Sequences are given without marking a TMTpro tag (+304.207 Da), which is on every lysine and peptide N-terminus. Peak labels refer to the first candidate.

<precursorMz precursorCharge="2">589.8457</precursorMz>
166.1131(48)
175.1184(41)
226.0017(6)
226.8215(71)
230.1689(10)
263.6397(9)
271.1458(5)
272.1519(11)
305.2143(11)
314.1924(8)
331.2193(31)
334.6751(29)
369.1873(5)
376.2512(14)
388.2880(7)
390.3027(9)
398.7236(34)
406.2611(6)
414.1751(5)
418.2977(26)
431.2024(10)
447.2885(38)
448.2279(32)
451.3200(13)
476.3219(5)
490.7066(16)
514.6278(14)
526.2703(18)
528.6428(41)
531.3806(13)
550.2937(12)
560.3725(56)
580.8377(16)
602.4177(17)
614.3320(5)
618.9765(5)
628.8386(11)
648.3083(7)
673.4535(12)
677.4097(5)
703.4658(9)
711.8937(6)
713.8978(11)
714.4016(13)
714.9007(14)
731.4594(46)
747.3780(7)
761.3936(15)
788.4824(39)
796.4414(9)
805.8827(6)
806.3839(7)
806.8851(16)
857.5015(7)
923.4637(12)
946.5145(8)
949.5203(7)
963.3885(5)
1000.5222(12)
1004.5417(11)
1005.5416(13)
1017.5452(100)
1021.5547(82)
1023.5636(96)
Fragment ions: 175.1184 [y1 +R], 448.2279 [y3 +WS], 648.3083 [y5 +AE], 761.3936 [y6 +L], 418.2977 [b1 +L], 531.3806 [b2 +L], 602.4177 [b3 +A], 731.4594 [b4 +E], 431.2024 [y3-NH3], 390.3027 [a1], 703.4658 [a4], 580.8377 [parent-H2O(2+)], 305.2143 [intact tag]
Top hit: LLAEWSR (90%)
Calculated monoisotopic mass: 1177.6780 Da
Precursor error: -1.0 ppm
Intensity explained: 20%
Bond coverage: 5 of 6
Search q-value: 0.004
Protein match: Polysaccharide deacetylase-related protein (Bd0073, Q6MRK5)
Location: 74-80
Neutral mass: 1177.677 Da
Order not shown by the fragments: W5-S6

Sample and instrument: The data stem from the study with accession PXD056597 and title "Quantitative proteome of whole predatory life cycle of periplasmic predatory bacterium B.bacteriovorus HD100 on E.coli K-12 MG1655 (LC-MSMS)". The sample originates from Bdellovibrio bacteriovorus HD100. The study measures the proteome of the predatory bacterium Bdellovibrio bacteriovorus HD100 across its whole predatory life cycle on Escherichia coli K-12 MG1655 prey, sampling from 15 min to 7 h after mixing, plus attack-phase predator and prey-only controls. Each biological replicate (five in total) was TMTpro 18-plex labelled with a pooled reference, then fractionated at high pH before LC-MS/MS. Sample conditions: strain: HD100 and K-12 MG1655; material: cell pellet; genotype: wild type; medium: Ca/HEPES buffer. Enzyme: trypsin. Instrument for these spectra: Orbitrap Fusion Lumos.